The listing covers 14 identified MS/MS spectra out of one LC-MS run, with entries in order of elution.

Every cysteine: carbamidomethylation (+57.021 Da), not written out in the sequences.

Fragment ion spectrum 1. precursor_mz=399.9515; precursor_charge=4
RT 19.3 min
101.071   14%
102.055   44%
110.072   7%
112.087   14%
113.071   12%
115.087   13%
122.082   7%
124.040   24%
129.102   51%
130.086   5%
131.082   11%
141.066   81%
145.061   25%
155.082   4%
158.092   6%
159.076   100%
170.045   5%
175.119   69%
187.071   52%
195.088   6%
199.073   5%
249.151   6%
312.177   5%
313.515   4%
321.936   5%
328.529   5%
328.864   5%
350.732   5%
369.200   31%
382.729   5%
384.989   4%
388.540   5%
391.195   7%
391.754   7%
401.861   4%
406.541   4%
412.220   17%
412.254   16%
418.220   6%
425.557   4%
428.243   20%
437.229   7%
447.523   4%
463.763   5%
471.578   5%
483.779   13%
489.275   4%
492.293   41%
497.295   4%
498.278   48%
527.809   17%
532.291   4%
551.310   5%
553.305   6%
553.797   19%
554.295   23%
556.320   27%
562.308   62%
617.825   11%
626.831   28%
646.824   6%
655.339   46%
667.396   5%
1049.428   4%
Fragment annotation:
159.08  a2+
175.12  y1+
562.31  y10++
187.07  b2+
498.28  y9++
655.34  y12++
102.06  immonium E
369.20  y3+
626.83  y11++
554.30  y10-NH3++ iso1
553.80  y10-NH3++
412.25  y7++
101.07  immonium Q
112.09  immonium R-NH3
617.83  y11-H2O++
437.23  y12+++
110.07  immonium H
553.31  y10-H2O++
418.22  y11+++
249.15  y4++
646.82  y12-NH3++
195.09  int(GH)
158.09  y1-NH3+
667.40  y6+
312.18  y2+
489.28  y9-H2O++
313.52  y8+++
497.30  y4+
Likeliest peptide: GETGEQGDRGIKGHR
Estimated confidence: firm
PTMs: none; Chemical formula: C63H105N25O24; Error: +0.3 ppm; Residues whose order the peaks leave open: G1-E2, G10-I11

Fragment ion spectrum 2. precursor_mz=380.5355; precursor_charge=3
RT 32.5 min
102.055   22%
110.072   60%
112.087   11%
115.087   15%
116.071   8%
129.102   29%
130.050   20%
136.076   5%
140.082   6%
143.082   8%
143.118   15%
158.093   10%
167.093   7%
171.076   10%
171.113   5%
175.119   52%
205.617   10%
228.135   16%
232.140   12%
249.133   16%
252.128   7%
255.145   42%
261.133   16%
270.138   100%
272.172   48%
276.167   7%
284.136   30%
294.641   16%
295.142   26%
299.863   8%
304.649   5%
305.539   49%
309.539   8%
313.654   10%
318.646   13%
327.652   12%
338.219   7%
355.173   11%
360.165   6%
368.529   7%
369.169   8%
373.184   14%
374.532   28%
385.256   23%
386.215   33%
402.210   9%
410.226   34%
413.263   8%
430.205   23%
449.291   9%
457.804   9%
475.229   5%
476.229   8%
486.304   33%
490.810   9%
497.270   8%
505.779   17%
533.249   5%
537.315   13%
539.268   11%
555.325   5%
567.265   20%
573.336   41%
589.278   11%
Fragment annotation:
110.07  immonium H
175.12  y1+
272.17  y2+
255.15  y2-NH3+
573.34  y5+
486.30  y4+
284.14  b5++
374.53  prec-H2O+++
430.21  b4+
385.26  y3+
102.06  a1+
567.27  b5+
130.05  b1+
505.78  y9++
373.18  b3+
318.65  b6-H2O++
327.65  b6++
539.27  a5+
355.17  b3-H2O+
112.09  immonium R-NH3
158.09  y1-NH3+
402.21  a4+
369.17  b7-H2O++
497.27  y9-NH3++
555.33  y5-H2O+
Likeliest peptide: [+42.0106]-SSRGHSTLPR
Estimated confidence: firm
PTMs: acetylation on the N-terminus; Chemical formula: C46H78N18O16; Error: +0.3 ppm; Residues whose order the peaks leave open: S2-R3

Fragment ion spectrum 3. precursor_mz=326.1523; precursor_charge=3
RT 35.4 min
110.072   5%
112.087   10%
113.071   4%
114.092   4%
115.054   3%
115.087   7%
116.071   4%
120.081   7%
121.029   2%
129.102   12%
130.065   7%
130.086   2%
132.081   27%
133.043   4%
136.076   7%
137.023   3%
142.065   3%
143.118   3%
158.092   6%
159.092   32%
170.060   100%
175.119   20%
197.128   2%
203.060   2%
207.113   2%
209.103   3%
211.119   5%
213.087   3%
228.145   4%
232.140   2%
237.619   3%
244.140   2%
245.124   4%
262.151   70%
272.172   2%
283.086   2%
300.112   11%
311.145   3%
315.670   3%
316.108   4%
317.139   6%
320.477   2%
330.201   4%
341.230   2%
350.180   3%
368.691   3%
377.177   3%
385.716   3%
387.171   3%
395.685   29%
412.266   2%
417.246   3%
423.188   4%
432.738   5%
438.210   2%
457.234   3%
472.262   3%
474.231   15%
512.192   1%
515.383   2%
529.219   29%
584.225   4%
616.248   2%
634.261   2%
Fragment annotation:
262.15  y2+
159.09  immonium W
395.69  y6++
529.22  int(CRPD)
175.12  y1+
474.23  y4+
112.09  immonium R-NH3
158.09  y1-NH3+
245.12  y2-NH3+
133.04  immonium C(cam)
315.67  y5++
237.62  y4++
387.17  y6-NH3++
377.18  y3+
320.48  prec-NH3+++
244.14  y2-H2O+
Likeliest peptide: WCRPDSR
Estimated confidence: firm
PTMs: only the fixed ones; Chemical formula: C40H61N15O12S; Error: +0.6 ppm; Residues whose order the peaks leave open: none

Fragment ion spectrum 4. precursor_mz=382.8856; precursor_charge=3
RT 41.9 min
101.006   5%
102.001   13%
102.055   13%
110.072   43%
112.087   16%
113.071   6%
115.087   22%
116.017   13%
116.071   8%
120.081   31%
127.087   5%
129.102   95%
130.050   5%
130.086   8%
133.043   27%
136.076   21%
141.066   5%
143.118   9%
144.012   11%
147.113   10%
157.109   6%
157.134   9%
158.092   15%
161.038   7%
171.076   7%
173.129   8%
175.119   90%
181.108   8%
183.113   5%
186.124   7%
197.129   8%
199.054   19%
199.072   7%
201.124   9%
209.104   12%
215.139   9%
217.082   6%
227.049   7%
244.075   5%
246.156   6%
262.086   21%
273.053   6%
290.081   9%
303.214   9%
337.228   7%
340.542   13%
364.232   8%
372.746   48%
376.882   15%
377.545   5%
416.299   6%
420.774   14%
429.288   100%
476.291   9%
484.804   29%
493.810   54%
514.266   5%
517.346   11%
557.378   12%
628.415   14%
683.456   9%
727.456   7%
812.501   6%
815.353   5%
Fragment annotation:
429.29  y7++
175.12  y1+
493.81  y8++
372.75  y6++
484.80  y8-H2O++
133.04  a1+
262.09  a2+
112.09  immonium R-NH3
376.88  prec-H2O+++
158.09  y1-NH3+
420.77  y7-NH3++
102.06  immonium E
517.35  y4+
303.21  y2+
290.08  b2+
215.14  int(TL)
364.23  y6-NH3++
197.13  int(TL-H2O)
337.23  y5++
727.46  y6-NH3+
157.11  y1-H2O+
416.30  y3+
Likeliest peptide: CELARTLKR
Estimated confidence: firm
PTMs: only the fixed ones; Chemical formula: C47H87N17O14S; Error: +0.9 ppm; Residues whose order the peaks leave open: none

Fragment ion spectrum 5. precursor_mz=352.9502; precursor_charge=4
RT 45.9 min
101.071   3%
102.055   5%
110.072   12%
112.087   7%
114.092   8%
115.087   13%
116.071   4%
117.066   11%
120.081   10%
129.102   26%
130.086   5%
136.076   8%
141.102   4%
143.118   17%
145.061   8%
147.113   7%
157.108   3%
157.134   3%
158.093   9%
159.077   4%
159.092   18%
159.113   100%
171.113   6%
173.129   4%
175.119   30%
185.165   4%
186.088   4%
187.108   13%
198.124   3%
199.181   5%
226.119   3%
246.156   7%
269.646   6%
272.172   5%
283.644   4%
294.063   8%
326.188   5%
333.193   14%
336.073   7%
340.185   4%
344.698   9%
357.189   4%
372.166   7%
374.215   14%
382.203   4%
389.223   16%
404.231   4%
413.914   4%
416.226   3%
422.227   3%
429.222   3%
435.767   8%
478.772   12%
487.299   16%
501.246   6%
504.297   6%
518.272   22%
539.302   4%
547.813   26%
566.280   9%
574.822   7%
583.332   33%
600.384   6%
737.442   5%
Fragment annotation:
583.33  y10++
175.12  y1+
547.81  y9++
389.22  y10+++
487.30  y4+
374.22  y3+
110.07  immonium H
117.07  a2+
158.09  y1-NH3+
145.06  b2+
112.09  immonium R-NH3
574.82  y10-NH3++
246.16  y2+
504.30  y8++
600.38  y5+
737.44  y6+
539.30  y9-NH3++
357.19  y3-NH3+
429.22  int(ASNR)
101.07  immonium Q
226.12  b3-H2O+
157.11  y1-H2O+
Likeliest peptide: GSVASNRHLLQAR
Estimated confidence: firm
PTMs: none; Chemical formula: C58H101N23O18; Error: +1.6 ppm; Residues whose order the peaks leave open: G1-S2, N6-R7

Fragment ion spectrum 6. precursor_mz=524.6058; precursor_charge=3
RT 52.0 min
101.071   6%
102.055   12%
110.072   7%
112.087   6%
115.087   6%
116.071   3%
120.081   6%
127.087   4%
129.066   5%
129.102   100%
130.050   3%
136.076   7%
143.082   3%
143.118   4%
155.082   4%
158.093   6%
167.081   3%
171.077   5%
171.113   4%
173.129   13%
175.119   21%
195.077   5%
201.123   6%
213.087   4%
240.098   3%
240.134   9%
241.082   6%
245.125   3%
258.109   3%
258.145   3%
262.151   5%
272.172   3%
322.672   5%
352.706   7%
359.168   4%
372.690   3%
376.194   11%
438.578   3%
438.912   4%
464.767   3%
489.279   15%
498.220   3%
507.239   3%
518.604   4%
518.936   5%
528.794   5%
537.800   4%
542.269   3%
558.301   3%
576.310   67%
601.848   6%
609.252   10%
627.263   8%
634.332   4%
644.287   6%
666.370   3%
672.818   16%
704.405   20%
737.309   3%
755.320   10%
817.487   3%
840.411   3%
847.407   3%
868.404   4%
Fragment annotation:
576.31  y5+
175.12  y1+
704.41  y6+
489.28  y4+
173.13  int(SL-CO)
102.06  immonium E
376.19  y3+
755.32  b6+
609.25  b5-H2O+
240.13  int(EK-H2O)
627.26  b5+
352.71  y6++
241.08  b2+
112.09  immonium R-NH3
158.09  y1-NH3+
601.85  y10++
101.07  immonium Q
201.12  int(SL)
528.79  y9-H2O++
518.94  prec-H2O+++ iso1
262.15  y2+
518.60  prec-H2O+++
537.80  y9++
868.40  b7+
213.09  a2+
359.17  y3-NH3+
817.49  y7+
737.31  b6-H2O+
498.22  b4+
558.30  y5-H2O+
464.77  y8-NH3++
240.10  int(EQ-H2O)
840.41  a7+
542.27  b9++
258.11  int(EQ)
245.13  y2-NH3+
258.15  int(EK)
666.37  y11++
Likeliest peptide: [-17.0265]-QEEKEQIKSLNSR
Estimated confidence: firm
PTMs: cyclisation to pyroglutamate on the N-terminus; Chemical formula: C65H110N20O25; Error: +0.3 ppm; Residues whose order the peaks leave open: Q1-E2

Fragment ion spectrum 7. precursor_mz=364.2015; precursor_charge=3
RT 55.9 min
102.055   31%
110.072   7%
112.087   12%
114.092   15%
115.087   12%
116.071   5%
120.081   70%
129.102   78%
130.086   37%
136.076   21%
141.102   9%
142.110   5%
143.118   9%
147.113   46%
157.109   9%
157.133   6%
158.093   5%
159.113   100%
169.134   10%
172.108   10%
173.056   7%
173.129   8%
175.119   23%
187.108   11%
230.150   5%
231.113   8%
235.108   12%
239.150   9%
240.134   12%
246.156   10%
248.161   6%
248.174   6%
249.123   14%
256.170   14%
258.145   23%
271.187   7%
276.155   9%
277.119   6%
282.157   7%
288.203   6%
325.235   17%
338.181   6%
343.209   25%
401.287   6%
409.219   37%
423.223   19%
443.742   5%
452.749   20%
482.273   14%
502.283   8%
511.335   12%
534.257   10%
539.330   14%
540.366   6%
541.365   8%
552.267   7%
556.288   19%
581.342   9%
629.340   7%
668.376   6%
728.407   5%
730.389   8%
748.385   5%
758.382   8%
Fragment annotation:
159.11  a2+
129.10  y1-H2O+
120.08  immonium F
147.11  y1+
130.09  y1-NH3+
102.06  immonium E
343.21  b3+
258.15  y2-H2O+
452.75  y7++
423.22  y3+
539.33  b5+
249.12  int(EF-CO)
482.27  int(RPVE)
511.34  a5+
112.09  immonium R-NH3
187.11  b2+
534.26  y4-H2O+
172.11  b3++
276.16  y2+
502.28  y8++
552.27  y4+
277.12  int(EF)
668.38  b6+
443.74  y7-H2O++
748.39  y6+
Likeliest peptide: SVRPVEFEK
Estimated confidence: firm
PTMs: none; Chemical formula: C49H79N13O15; Error: +0.7 ppm; Residues whose order the peaks leave open: P4-V5

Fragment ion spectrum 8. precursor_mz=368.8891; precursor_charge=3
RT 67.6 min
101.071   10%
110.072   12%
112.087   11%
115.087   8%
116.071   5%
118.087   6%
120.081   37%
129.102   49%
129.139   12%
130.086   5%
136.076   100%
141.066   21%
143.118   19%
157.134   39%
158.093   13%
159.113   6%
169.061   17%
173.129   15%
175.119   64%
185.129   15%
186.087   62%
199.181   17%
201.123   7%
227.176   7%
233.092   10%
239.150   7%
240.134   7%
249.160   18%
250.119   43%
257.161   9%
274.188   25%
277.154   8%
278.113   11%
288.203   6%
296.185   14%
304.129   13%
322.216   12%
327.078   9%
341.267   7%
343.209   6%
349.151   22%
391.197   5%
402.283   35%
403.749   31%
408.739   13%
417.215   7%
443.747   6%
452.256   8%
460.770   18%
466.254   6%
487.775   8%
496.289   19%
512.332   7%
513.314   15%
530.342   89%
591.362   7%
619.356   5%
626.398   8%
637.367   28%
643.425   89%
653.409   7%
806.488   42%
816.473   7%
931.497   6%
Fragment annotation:
136.08  immonium Y
643.43  y5+
530.34  y4+
175.12  y1+
186.09  int(AN)
250.12  int(NY-CO)
806.49  y6+
157.13  a2+
402.28  y3+
403.75  y6++
274.19  y2+
349.15  int(ANY)
496.29  y8++
460.77  y7++
249.16  int(YL-CO)
513.31  y4-NH3+
185.13  b2+
158.09  y1-NH3+
322.22  y5++
278.11  int(NY)
112.09  immonium R-NH3
101.07  immonium Q
257.16  y2-NH3+
277.15  int(YL)
626.40  y5-NH3+
452.26  y7-NH3++
487.78  y8-NH3++
512.33  y4-H2O+
391.20  int(NYL)
Likeliest peptide: LANYLQKVR
Estimated confidence: firm
PTMs: none; Chemical formula: C50H85N15O13; Error: +0.3 ppm; Residues whose order the peaks leave open: none

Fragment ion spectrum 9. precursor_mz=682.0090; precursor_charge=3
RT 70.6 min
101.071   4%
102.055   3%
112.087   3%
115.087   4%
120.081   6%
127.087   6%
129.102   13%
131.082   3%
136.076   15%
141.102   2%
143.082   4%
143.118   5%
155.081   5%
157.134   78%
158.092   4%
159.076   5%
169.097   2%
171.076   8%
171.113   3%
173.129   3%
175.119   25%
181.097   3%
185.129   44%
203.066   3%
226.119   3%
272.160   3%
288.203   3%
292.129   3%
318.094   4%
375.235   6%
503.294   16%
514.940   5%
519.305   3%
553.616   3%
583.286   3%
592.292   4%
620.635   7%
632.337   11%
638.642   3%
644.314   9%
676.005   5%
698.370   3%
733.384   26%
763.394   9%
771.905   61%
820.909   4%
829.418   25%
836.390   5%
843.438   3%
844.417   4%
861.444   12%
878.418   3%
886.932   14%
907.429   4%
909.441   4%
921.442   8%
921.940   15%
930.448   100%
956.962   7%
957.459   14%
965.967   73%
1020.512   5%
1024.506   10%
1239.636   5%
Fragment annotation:
930.45  y15++
157.13  a2+
965.97  y16++
771.91  y12++
185.13  b2+
733.38  y6+
829.42  y13++
175.12  y1+
503.29  y4+
136.08  immonium Y
921.94  y15-NH3++
957.46  y16-NH3++
886.93  y14++
861.44  y7+
632.34  y5+
1024.51  y8+
644.31  y16+++
763.39  y12-NH3++
921.44  y15-H2O++
620.64  y15+++
956.96  y16-H2O++
375.24  y3+
120.08  immonium F
1020.51  b9+
159.08  int(AS)
1239.64  y10+
676.01  prec-H2O+++
158.09  y1-NH3+
318.09  int(SDD)
592.29  b10++
844.42  y7-NH3+
101.07  immonium Q
820.91  y13-NH3++
698.37  y11++
272.16  b3+
112.09  immonium R-NH3
519.31  int(FRSK)
288.20  y2+
102.06  immonium E
583.29  b10-H2O++
203.07  int(SD)
131.08  int(AS-CO)
878.42  y14-NH3++
292.13  int(YQ)
843.44  y7-H2O+
Likeliest peptide: LASDDFRSKYQTEQSLR
Estimated confidence: firm
PTMs: none; Chemical formula: C87H138N26O31; Error: +1.5 ppm; Residues whose order the peaks leave open: S8-K9

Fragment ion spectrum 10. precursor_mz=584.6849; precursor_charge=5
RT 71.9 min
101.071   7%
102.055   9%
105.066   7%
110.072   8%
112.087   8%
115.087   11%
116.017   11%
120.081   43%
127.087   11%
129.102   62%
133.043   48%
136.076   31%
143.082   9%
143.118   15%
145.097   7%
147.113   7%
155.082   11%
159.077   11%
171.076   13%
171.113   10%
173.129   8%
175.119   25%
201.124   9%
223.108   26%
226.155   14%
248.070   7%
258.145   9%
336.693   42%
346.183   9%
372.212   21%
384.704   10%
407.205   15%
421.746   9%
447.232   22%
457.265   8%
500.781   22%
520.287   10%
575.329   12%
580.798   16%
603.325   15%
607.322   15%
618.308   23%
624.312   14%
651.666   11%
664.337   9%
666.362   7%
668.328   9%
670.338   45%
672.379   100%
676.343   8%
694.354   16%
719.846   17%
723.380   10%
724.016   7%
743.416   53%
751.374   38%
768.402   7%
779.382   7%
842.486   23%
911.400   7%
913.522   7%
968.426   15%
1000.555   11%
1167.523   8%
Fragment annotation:
672.38  y6+
743.42  y7+
133.04  immonium C(cam)
670.34  y19+++
120.08  immonium F
336.69  y6++
751.37  b7+
136.08  immonium Y
223.11  a2+
175.12  y1+
842.49  y8+
618.31  y17+++
447.23  y4+
500.78  y10++
372.21  y7++
719.85  b13++
694.35  b6+
580.80  y11++
968.43  b9+
407.21  b3+
607.32  b5+
143.12  int(AV-CO)
226.16  int(PK)
624.31  y12++
575.33  y5+
159.08  int(SA)
1000.56  y10+
520.29  b4+
171.11  int(AV)
723.38  a7+
421.75  y8++
201.12  int(IS)
258.15  int(GVT)
346.18  y3+
112.09  immonium R-NH3
457.27  y9++
173.13  int(IS-CO)
676.34  b6-H2O+
248.07  int(SC)
913.52  y9+
666.36  a6+
911.40  b8+
Likeliest peptide: SYRISSGCGVTRNFSSCSAVAPKTGNR
Estimated confidence: firm
PTMs: only the fixed ones; Chemical formula: C119H195N41O41S2; Error: +0.2 ppm; Residues whose order the peaks leave open: S1-R3, T11-N13, F14-S15, G25-N26

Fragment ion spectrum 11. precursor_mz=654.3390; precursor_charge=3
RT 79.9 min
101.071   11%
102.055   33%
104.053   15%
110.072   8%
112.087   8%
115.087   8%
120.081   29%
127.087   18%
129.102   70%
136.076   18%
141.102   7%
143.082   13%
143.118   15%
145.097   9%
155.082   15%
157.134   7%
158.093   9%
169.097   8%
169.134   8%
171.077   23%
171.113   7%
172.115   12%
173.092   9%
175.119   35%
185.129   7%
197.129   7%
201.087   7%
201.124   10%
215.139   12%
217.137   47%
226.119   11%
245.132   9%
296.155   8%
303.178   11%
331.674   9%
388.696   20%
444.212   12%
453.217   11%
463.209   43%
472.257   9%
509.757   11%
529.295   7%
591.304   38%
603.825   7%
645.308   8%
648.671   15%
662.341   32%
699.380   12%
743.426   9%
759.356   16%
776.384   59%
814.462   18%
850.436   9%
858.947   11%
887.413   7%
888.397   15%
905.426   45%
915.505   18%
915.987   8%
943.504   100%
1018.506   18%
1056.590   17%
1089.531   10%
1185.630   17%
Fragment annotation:
943.50  b8+
776.38  y6+
217.14  a2+
905.43  y7+
463.21  y3+
591.30  y4+
175.12  y1+
102.06  immonium E
662.34  y5+
388.70  y6++
814.46  b7+
1018.51  y8+
915.51  a8+
1185.63  b10+
1056.59  b9+
759.36  y6-NH3+
104.05  immonium M
648.67  prec-NH3+++
155.08  int(TA-H2O)
888.40  y7-NH3+
444.21  y7-H2O++
215.14  int(LT)
858.95  y14++
509.76  y8++
101.07  immonium Q
453.22  y7++
303.18  y2+
331.67  y5++
472.26  b8++
743.43  b6+
158.09  y1-NH3+
850.44  y14-NH3++
145.10  int(TA-CO)
173.09  int(TA)
245.13  b2+
645.31  y5-NH3+
296.16  y4++
112.09  immonium R-NH3
201.09  int(AE)
529.30  b4+
887.41  y7-H2O+
197.13  int(LT-H2O)
Likeliest peptide: MIQRLTAEIENAKCQR
Estimated confidence: firm
PTMs: only the fixed ones; Chemical formula: C80H141N27O26S2; Error: -1.6 ppm; Residues whose order the peaks leave open: M1-I2, Q3-R4, L5-T6

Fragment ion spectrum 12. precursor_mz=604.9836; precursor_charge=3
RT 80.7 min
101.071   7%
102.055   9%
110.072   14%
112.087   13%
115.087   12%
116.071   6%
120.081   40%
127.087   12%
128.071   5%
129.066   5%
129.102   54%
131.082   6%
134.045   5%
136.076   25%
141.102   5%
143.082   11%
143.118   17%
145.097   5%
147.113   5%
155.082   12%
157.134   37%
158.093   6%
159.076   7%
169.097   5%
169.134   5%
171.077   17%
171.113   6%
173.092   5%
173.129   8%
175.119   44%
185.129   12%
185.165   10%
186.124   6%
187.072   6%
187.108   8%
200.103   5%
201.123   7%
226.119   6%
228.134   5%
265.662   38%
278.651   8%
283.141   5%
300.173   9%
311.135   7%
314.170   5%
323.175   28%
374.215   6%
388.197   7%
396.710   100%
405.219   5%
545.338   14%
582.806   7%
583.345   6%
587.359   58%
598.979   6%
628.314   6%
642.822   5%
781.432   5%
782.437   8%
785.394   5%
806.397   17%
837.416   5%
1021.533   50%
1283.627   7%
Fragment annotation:
396.71  y6++
1021.53  b9+
175.12  y1+
120.08  immonium F
265.66  y4++
157.13  a2+
323.18  y5++
136.08  immonium Y
806.40  y13-NH3++
112.09  immonium R-NH3
185.13  b2+
173.13  int(IS-CO)
388.20  y6-NH3++
201.12  int(IS)
101.07  immonium Q
1283.63  b11+
374.22  y3+
628.31  y5-NH3+
158.09  y1-NH3+
598.98  prec-H2O+++
314.17  y5-H2O++
642.82  y10++
200.10  int(AQ)
Likeliest peptide: AISTRYTLDFDRAQR
Estimated confidence: firm
PTMs: none; Chemical formula: C78H125N25O25; Error: +0.6 ppm; Residues whose order the peaks leave open: A1-I2, S3-R5, Y6-D9, A13-Q14

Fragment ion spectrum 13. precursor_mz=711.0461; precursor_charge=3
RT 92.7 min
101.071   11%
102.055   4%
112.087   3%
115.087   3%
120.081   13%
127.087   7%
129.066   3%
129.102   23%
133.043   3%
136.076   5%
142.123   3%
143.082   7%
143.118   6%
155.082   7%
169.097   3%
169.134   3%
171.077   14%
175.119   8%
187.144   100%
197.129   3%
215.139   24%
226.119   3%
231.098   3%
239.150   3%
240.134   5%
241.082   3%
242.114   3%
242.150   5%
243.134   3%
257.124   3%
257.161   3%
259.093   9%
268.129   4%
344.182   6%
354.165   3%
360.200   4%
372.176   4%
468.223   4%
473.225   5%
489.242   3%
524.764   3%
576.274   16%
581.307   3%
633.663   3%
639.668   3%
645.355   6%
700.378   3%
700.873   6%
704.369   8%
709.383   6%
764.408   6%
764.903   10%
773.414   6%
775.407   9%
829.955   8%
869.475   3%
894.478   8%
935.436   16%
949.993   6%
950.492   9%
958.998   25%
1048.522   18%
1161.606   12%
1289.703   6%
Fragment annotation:
187.14  a2+
959.00  y16++
215.14  b2+
1048.52  y9+
935.44  y8+
1161.61  y10+
101.07  immonium Q
764.90  y13-NH3++
775.41  y7+
259.09  int(EE)
950.49  y16-NH3++
829.96  y14++
175.12  y1+
894.48  y15++
645.36  y11++
709.38  y12++
1289.70  y11+
949.99  y16-H2O++
344.18  b3+
764.41  y13-H2O++
700.87  y12-NH3++
773.41  y13++
242.15  int(LQ)
473.23  b4+
102.06  immonium E
468.22  y8++
360.20  y3+
372.18  int(IEE)
639.67  y16+++
524.76  y9++
257.12  int(QQ)
489.24  y4+
241.08  int(EE-H2O)
231.10  int(EE-CO)
243.13  int(IE)
354.17  int(IEE-H2O)
197.13  b2-H2O+
700.38  y12-H2O++
581.31  y10++
257.16  int(QK)
112.09  immonium R-NH3
133.04  immonium C(cam)
Likeliest peptide: TIEELQQKILCSKAENAR
Estimated confidence: firm
PTMs: only the fixed ones; Chemical formula: C89H155N27O31S; Error: +2.9 ppm; Residues whose order the peaks leave open: T1-I2, S12-A14, N16-A17

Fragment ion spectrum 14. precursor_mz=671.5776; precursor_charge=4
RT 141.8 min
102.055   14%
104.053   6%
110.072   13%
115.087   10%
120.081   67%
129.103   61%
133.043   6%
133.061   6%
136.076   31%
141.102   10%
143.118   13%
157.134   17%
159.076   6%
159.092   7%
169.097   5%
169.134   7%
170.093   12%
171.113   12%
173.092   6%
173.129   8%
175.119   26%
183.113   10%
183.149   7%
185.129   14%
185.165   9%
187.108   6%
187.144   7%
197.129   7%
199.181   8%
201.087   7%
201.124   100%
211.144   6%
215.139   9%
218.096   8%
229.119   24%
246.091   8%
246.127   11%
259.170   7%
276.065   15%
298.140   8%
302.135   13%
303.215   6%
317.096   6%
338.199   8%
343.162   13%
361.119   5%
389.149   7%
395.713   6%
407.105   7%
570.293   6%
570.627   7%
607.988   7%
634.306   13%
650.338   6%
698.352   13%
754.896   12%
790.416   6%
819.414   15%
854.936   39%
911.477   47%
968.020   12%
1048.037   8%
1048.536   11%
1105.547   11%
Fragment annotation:
201.12  a2+
911.48  y16++
854.94  y15++
136.08  immonium Y
175.12  y1+
229.12  b2+
157.13  int(IA-CO)
819.41  y14++
276.07  int(DC)
102.06  immonium E
185.13  int(IA)
698.35  y12++
634.31  y11++
143.12  int(VA-CO)
343.16  b3+
754.90  y13++
968.02  y17++
171.11  int(VA)
1048.54  y18++ iso1
1105.55  y19++
338.20  y6++
1048.04  y18++
246.09  int(NM)
218.10  int(NM-CO)
389.15  int(DCI)
407.11  int(MDC)
570.63  y15+++ iso1
607.99  y16+++
201.09  int(AE)
790.42  y7+
173.09  int(AE-CO)
133.04  immonium C(cam)
570.29  y15+++
159.08  int(AS)
104.05  immonium M
395.71  y7++
361.12  int(NMD)
169.10  y4+++
Likeliest peptide: DLNMDCIIAEIKAQYDDVASRSR
Estimated confidence: firm
PTMs: only the fixed ones; Chemical formula: C111H183N33O40S2; Error: +2.7 ppm; Residues whose order the peaks leave open: D1-L2, A13-D16, V18-A19, S20-S22

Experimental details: The sample comes from Homo sapiens. The sample: method: Q Exactive, nanoUPLC C18, data-dependent MS/MS; material: archaeological dental calculus; extract: FASP tryptic peptides. The proteins were cleaved with trypsin. For these spectra the fragmentation method was HCD.